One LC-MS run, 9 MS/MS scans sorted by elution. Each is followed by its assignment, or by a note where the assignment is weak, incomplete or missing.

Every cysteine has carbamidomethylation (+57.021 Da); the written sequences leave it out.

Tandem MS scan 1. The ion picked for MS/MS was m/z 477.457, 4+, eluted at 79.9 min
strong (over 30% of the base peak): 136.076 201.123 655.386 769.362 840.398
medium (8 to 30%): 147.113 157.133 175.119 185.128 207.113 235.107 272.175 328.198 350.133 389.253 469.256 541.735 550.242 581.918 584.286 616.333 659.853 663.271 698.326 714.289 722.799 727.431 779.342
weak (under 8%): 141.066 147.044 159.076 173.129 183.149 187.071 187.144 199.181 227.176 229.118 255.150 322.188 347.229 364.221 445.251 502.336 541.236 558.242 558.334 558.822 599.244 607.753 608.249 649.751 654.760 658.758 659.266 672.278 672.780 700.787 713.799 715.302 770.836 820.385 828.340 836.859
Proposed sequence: YADLTEDQLPSCESLK, carrying a calcium ion in place of two protons (+37.947 Da) at an undetermined site, 0.90
Matched peaks: 136.076 imm(Y), 147.113 y1, 207.113 a2, 235.107 b2, 347.229 y3, 350.133 b3, 599.244 y10-NH3^2, 607.753 y10^2, 608.249 y10^2 isotope, 663.271 y11-H2O^2, 672.278 y11^2, 672.780 y11^2 isotope, 713.799 y12-H2O^2, 714.289 y12-NH3^2, 722.799 y12^2, 779.342 y13^2, 820.385 y7, 828.340 y14-NH3^2, 836.859 y14^2

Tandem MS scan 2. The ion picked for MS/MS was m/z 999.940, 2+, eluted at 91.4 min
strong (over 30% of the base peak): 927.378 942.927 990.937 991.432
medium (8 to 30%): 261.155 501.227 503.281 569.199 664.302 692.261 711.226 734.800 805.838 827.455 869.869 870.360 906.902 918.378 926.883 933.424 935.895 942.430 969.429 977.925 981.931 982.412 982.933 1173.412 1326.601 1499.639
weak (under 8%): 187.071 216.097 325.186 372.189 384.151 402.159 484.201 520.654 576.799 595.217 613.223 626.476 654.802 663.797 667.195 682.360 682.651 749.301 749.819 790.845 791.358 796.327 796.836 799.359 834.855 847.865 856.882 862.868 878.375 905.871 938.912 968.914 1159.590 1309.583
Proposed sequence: DATNVGDEGGFAPNILENK with a calcium ion in place of two protons (+37.947 Da) (unlocalised), 0.90
Matched peaks: 187.071 b2, 216.097 int TN, 261.155 y2, 325.186 int PNI, 372.189 y3-H2O, 384.151 b4-H2O, 402.159 b4, 484.201 b5-NH3, 501.227 b5, 503.281 y4, 654.802 y12-H2O^2, 663.797 y12^2, 664.302 y12^2 isotope, 749.819 y14^2, 790.845 y15-NH3^2, 799.359 y15^2, 827.455 y7, 847.865 y16-NH3^2, 906.902 y17^2, 933.424 y18-H2O^2, 942.430 y18^2, 942.927 y18^2 isotope, 990.937 p-H2O^2, 991.432 p-NH3^2, 1159.590 y11, 1309.583 y12-NH3, 1326.601 y12

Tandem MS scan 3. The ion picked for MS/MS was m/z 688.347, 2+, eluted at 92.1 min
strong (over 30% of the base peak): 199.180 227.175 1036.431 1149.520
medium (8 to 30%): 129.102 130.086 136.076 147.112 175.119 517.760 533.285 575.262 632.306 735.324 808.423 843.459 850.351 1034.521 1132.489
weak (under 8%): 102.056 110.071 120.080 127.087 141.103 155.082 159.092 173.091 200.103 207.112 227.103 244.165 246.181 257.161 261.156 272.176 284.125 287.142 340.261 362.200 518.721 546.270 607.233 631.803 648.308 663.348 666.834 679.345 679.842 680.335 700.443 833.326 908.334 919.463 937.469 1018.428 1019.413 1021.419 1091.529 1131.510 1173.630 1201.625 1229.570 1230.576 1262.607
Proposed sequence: LIIWDSYTTNK and a sodium ion in place of a proton (+21.982 Da), position not fixed by the fragments, 0.90
Matched peaks: 129.102 y1-H2O, 130.086 y1-NH3, 136.076 imm(Y), 147.112 y1, 159.092 imm(W), 199.180 a2, 227.175 b2, 261.156 y2, 340.261 b3, 362.200 y3, 518.721 y8^2, 575.262 y9^2, 631.803 y10^2, 632.306 y10^2 isotope, 663.348 b5, 679.345 p-H2O^2, 679.842 p-NH3^2, 833.326 y7-NH3, 850.351 y7, 1018.428 y8-H2O, 1019.413 y8-NH3, 1036.431 y8, 1131.510 y9-H2O, 1132.489 y9-NH3, 1149.520 y9, 1229.570 b10, 1230.576 b10 isotope, 1262.607 y10

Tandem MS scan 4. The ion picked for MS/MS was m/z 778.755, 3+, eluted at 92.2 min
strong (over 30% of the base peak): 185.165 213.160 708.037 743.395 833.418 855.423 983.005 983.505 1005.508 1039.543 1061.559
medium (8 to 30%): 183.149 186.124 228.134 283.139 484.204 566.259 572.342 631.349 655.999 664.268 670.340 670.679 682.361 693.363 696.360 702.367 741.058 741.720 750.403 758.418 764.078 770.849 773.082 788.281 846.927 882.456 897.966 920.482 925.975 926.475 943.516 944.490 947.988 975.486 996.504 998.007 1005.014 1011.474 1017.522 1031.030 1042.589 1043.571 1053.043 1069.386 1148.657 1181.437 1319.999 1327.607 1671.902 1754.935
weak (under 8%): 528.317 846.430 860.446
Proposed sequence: LVINGKPITIFQERDPTNIK + a calcium ion in place of two protons (+37.947 Da) (site open), 0.40
Matched peaks: 185.165 a2, 213.160 b2, 572.342 y5, 670.340 y6-NH3, 708.037 y18^3, 741.058 y19^3, 773.082 p-NH3^3, 846.430 y14-H2O^2, 846.927 y14-NH3^2, 855.423 y14^2, 947.988 y16^2, 996.504 y17-NH3^2, 1005.014 y17^2, 1005.508 y17^2 isotope, 1053.043 y18-NH3^2, 1061.559 y18^2

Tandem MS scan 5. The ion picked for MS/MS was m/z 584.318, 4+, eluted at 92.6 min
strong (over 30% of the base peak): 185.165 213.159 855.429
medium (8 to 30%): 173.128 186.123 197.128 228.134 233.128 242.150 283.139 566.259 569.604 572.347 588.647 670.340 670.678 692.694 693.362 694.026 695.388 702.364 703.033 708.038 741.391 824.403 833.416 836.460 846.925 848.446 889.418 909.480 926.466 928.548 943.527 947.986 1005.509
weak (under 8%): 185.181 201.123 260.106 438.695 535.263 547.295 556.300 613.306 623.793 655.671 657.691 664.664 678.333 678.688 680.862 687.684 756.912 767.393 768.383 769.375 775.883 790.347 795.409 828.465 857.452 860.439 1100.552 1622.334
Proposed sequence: not identified

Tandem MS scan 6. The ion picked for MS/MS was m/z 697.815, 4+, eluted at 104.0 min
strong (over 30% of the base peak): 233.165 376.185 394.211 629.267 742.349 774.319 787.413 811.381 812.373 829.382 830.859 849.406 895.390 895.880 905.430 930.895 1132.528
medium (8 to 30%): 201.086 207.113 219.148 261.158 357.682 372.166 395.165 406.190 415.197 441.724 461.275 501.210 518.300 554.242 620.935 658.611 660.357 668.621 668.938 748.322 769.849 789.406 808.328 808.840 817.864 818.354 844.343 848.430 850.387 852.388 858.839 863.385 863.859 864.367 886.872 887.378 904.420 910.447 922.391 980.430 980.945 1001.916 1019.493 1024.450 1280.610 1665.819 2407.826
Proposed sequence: AYHEQLSVAEITNACFEPANQMVK with a calcium ion in place of two protons (+37.947 Da) (unlocalised), 0.40
Matched peaks: 201.086 int AE, 207.113 a2, 372.166 b3, 394.211 y7^2, 395.165 int HEQ, 406.190 b7-H2O^2, 415.197 b7^2, 501.210 b4, 629.267 b5, 742.349 b6, 774.319 y13^2, 787.413 y7, 811.381 b7-H2O, 829.382 b7, 830.859 y14^2, 886.872 y15-NH3^2, 887.378 y15-NH3^2 isotope, 895.390 y15^2, 910.447 b8-H2O, 922.391 y16-NH3^2, 930.895 y16^2, 980.430 y17^2

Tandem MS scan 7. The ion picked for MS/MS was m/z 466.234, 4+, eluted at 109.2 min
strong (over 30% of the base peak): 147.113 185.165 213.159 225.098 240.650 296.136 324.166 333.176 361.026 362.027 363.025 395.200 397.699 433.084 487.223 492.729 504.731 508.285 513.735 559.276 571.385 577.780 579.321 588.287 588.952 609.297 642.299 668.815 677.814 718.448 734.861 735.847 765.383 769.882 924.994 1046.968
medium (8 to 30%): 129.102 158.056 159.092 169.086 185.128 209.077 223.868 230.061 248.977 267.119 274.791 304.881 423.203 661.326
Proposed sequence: no reliable match

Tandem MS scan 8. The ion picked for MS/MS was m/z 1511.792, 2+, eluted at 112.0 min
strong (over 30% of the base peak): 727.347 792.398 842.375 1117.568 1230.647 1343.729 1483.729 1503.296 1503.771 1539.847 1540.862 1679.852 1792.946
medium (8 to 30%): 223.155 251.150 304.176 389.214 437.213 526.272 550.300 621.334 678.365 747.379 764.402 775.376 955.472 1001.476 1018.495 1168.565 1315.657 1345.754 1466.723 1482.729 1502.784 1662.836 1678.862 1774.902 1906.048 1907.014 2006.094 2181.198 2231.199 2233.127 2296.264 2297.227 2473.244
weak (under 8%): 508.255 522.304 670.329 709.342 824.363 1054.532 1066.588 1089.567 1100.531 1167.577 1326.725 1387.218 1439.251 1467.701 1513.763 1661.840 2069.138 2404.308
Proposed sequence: HIADLAGNPEVILPVPAFNVIN(deam)GGSHAGNK, 0.99
Elemental formula: C135H212N38O41
Matched peaks: 223.155 a2, 251.150 b2, 304.176 b3-H2O, 389.214 y4, 437.213 b4, 522.304 a5, 526.272 y5, 550.300 b5, 621.334 b6, 670.329 y7, 678.365 b7, 709.342 y8-H2O, 727.347 y8, 764.402 a8, 775.376 b8-NH3, 792.398 b8, 824.363 y9-H2O, 842.375 y9, 955.472 y10, 1001.476 b10-NH3, 1018.495 b10, 1054.532 y11, 1089.567 a11, 1100.531 b11-NH3, 1117.568 b11, 1168.565 y12, 1230.647 b12, 1315.657 y13, 1326.725 b13-NH3, 1343.729 b13, 1466.723 y15-NH3, 1483.729 y15, 1502.784 p-H2O^2, 1503.296 p-NH3^2, 1539.847 b15, 1540.862 b15 isotope, 1661.840 y17-H2O, 1662.836 y17-NH3, 1679.852 y17, 1774.902 y18-H2O, 1792.946 y18, 1906.048 y19, 2181.198 b21, 2231.199 y22, 2296.264 b22, 2473.244 y25

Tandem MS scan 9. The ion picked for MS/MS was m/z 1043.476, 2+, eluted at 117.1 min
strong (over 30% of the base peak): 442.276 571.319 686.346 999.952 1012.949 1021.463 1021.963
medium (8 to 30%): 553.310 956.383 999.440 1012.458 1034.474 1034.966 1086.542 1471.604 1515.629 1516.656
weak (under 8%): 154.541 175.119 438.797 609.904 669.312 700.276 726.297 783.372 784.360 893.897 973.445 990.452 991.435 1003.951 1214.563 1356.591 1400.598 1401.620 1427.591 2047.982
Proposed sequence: VNPT(ph)VFFDITADDEPLGR, 0.70
Matched peaks: 175.119 y1, 442.276 y4, 553.310 y5-H2O, 571.319 y5, 669.312 y6-NH3, 686.346 y6, 1034.474 p-H2O^2, 1034.966 p-NH3^2, 1086.542 y10, 1515.629 b13

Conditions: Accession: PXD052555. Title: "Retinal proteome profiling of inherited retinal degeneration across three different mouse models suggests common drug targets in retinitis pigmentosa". Sample species: Mus musculus. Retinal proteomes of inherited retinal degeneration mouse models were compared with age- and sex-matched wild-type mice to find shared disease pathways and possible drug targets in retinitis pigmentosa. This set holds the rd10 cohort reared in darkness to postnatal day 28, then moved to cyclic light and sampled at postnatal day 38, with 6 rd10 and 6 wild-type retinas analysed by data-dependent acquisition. Conditions of this sample: material: retina; genotype: wild type; health: healthy; time: postnatal day 38; setting: dark rearing to postnatal day 28, then cyclic light rearing for 9 days; sex: female. Digest: trypsin. Instrument: Q Exactive, HCD.